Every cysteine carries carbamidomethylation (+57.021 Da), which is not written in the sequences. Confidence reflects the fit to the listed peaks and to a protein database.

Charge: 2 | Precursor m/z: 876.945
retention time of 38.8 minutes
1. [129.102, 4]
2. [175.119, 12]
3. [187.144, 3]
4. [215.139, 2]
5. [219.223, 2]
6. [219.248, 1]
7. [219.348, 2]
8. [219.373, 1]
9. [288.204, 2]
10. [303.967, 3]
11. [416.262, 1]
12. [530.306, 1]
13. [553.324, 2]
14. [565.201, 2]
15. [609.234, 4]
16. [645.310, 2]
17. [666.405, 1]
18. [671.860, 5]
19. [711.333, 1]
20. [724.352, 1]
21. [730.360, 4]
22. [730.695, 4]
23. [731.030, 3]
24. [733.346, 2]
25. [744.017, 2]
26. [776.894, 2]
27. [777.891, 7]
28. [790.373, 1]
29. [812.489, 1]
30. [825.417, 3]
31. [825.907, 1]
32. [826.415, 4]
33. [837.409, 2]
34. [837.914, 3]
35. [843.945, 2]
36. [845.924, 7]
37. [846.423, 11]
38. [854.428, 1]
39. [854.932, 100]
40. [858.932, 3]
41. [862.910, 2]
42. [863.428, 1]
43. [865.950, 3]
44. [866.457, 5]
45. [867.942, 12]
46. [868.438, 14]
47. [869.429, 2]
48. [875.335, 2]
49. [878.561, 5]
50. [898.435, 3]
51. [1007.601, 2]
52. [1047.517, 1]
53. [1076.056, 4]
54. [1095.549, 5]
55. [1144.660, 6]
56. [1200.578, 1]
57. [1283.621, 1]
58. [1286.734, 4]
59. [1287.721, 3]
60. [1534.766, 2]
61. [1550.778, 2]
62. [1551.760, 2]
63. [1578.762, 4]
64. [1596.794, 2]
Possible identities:
1. TPGAMEHELVLHQLR, carrying a sodium ion in place of a proton (+21.982 Da) at an undetermined site: 0.90
Interpreted peaks:
- 175.119: y1
- 288.204: y2
- 416.262: y3
- 553.324: y4
- 609.234: b6
- 666.405: y5
- 724.352: b13-18^2+
- 733.346: b13^2+
- 777.891: y13^2+
- 826.415: y14^2+
- 867.942: prec-18^2+
- 868.438: prec-17^2+
- 875.335: b8
- 878.561: y7
- 1007.601: y8
- 1144.660: y9
- 1200.578: b11
- 1550.778: a14
- 1578.762: b14

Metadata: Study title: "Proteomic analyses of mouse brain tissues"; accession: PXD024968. Sampled organism(s): Mus musculus. Tissue proteins run briefly into an SDS-PAGE gel, single band excised, trypsin digested; label-free shotgun LC-MS/MS on a Q Exactive HF; Mascot search against mouse SwissProt. Protein digestion was performed with trypsin. Spectra from Q Exactive HF, fragmentation method HCD.